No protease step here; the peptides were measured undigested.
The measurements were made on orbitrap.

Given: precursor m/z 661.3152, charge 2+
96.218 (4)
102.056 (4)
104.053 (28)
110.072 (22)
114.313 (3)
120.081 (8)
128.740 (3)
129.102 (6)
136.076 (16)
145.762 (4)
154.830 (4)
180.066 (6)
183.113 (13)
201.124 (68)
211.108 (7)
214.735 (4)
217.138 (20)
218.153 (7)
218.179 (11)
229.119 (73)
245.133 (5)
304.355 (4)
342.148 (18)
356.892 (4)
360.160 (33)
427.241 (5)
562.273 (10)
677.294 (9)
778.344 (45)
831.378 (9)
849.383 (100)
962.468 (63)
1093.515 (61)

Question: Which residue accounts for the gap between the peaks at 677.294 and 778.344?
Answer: Taking the difference yields 101.050, in agreement with threonine (T), residue mass 101.048.

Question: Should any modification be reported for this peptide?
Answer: No reportable modification.

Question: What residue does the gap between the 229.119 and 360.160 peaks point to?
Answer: Difference 131.041, in line with methionine (M) (residue mass 131.040).

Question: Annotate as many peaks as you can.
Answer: 562.273 y4, 677.294 y5, 778.344 y6, 849.383 y7, 962.468 y8, 1093.515 y9, 229.119 b2, 360.160 b3, 831.378 y7-H2O, 211.108 b2-H2O, 342.148 b3-H2O, 102.056 a1, 201.124 a2, 217.138 int. ML-CO, 245.133 int. ML, 104.053 imm M, 110.072 imm H, 136.076 imm Y

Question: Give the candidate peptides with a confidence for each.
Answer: EVMLATDRSHY (very high)

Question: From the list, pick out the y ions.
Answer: y4, y5, y6, y7, y8 and y9.